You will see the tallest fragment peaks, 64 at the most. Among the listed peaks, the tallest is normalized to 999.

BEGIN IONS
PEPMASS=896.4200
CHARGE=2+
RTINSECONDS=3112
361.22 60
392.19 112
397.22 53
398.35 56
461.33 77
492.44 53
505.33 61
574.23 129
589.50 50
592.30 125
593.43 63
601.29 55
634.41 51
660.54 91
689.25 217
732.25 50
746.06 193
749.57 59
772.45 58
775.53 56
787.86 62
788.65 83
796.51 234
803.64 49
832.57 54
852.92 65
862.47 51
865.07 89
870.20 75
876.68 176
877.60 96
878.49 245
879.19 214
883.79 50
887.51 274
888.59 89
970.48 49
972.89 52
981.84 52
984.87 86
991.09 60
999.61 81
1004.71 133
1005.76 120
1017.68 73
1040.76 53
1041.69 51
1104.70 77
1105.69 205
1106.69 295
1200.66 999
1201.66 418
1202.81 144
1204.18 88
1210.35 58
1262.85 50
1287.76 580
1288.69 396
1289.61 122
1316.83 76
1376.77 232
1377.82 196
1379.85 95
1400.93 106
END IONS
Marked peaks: 361.22 y3, 392.19 b3, 505.33 b4, 574.23 b5-H2O, 589.50 y5, 592.30 b5, 593.43 b5 isotope, 660.54 y6, 689.25 b6, 775.53 y7, 788.65 b7, 876.68 y8, 877.60 y8 isotope, 887.51 p-H2O^2+, 999.61 b9-H2O, 1004.71 y9, 1017.68 b9, 1200.66 y11, 1201.66 y11 isotope, 1287.76 y12, 1288.69 y12 isotope, 1316.83 b12, 1400.93 y13
Top candidate: M(ox)EDISPVQTDALDSVR (near certain, 99%)
Modifications: oxidation on M1 | Error: -5.7 ppm | Protein: MAX gene-associated protein (MGA, Q8IWI9) | Species: Homo sapiens | Observed mass: 1790.825 Da

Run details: Sample from Homo sapiens. Proteolysis was carried out with trypsin. For these measurements the instrument was LTQ Orbitrap Velos and fragmentation was done by CID. Expect fragment mass errors of up to 0.5 m/z.